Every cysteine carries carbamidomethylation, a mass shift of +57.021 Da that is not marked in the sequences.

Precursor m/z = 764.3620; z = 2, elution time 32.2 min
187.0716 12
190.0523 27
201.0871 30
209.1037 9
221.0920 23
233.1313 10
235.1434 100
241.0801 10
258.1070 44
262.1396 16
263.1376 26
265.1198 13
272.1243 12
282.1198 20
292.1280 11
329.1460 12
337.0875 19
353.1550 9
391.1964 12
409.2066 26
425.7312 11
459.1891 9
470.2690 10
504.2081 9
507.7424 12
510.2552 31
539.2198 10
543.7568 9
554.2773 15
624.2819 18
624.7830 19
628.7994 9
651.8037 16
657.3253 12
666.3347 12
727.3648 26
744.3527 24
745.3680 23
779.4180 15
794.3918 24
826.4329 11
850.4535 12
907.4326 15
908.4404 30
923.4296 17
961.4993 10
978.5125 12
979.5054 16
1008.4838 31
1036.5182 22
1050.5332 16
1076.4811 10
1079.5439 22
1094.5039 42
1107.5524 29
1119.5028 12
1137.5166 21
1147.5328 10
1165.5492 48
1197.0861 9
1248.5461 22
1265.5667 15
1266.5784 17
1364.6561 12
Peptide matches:
1) YVQETYSFTFDK (confidence 90%)
Mods: none | Calculated monoisotopic mass: 1526.6929 Da | Precursor mass error: +10.8 ppm | Share of listed intensity explained: 35% | Backbone bonds with an ion: 10 of 11 | Precursor neutral mass: 1526.709 Da | Order taken from the database: D11-K12
Interpreted peaks:
262.1396 y2
409.2066 y3
510.2552 y4
657.3253 y5
744.3527 y6
907.4326 y7
1008.4838 y8
1137.5166 y9
1265.5667 y10
1364.6561 y11
263.1376 b2
391.1964 b3
1119.5028 b9
1266.5784 b10
624.2819 y10-H2O 2+
624.7830 y10-NH3 2+
1248.5461 b10-H2O
235.1434 a2

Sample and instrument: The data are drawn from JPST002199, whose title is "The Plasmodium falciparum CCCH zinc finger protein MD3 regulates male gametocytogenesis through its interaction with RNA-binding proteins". Digest: trypsin. Frag. method: HCD.